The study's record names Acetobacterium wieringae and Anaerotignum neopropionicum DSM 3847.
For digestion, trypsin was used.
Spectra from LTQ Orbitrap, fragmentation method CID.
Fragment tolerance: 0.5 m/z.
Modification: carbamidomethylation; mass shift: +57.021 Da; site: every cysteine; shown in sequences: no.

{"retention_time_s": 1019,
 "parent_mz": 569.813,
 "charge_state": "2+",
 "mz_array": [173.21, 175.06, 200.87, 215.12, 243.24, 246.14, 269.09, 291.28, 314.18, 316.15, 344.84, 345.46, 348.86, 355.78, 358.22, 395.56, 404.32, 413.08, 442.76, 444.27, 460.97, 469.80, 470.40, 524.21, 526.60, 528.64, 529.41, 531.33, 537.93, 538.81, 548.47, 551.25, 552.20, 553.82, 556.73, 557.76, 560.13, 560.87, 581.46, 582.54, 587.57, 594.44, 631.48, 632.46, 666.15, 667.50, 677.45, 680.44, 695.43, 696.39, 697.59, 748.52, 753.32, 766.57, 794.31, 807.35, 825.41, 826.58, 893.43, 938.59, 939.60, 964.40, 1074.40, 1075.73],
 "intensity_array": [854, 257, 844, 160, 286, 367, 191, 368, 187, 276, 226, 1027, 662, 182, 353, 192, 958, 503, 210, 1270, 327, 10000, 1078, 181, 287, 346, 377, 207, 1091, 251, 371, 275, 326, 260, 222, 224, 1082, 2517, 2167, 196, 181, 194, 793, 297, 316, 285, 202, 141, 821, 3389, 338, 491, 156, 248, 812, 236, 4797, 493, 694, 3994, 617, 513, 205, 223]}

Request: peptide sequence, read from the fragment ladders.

Precursor m/z 569.813, charge 2+, neutral mass 1137.611 Da.

Reading from the C-terminal end, the y series starts at water plus a proton (19.018):
y1 175.06: +156.04 = R
y2 246.14: +71.08 = A
y3 345.46: +99.32 = V
y4 444.27: +98.81 = V
y5 581.46: +137.19 = H
y6 696.39: +114.93 = D
y7 825.41: +129.02 = E
y8 938.59: +113.18 = L/I
The whole peptide (MH+) lies 200.03 above the last y ion, matching a gap that may be A + E, or L/I + S, or T + V (this step gives no order)

b ions, from the N-terminus, starting at a proton (1.007):
b2 200.87: +199.86 = a gap that may be A + E, or L/I + S, or T + V (this step gives no order)
b3 314.18: +113.31 = L/I
b? 695.43: +381.25 = an open gap
b? 794.31: +98.88 = V
b? 893.43: +99.12 = V
b? 964.40: +70.97 = A
From the end of the b ladder to the whole peptide (MH+, less water): 156.21 = R

Reading, N- to C-terminus: <gap 199.86>LEDHVVAR (unresolved stretches are given as masses). L is written for L/I.

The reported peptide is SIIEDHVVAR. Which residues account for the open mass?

199.86 = SI (calculated 200.116)
The peptide's calculated mass is 1137.614 Da.

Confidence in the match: 0.99
Peaks accounted for:
173.21 → a2
175.06 → y1
200.87 → b2
246.14 → y2
291.28 → y5^2
314.18 → b3
345.46 → y3
404.32 → y7-18^2
444.27 → y4
469.80 → y8^2
560.87 → parent-18^2
581.46 → y5
582.54 → y5 iso1
677.45 → b6-18
695.43 → b6
696.39 → y6
697.59 → y6 iso1
794.31 → b7
807.35 → y7-18
825.41 → y7
826.58 → y7 iso1
893.43 → b8
938.59 → y8
939.60 → y8 iso1
964.40 → b9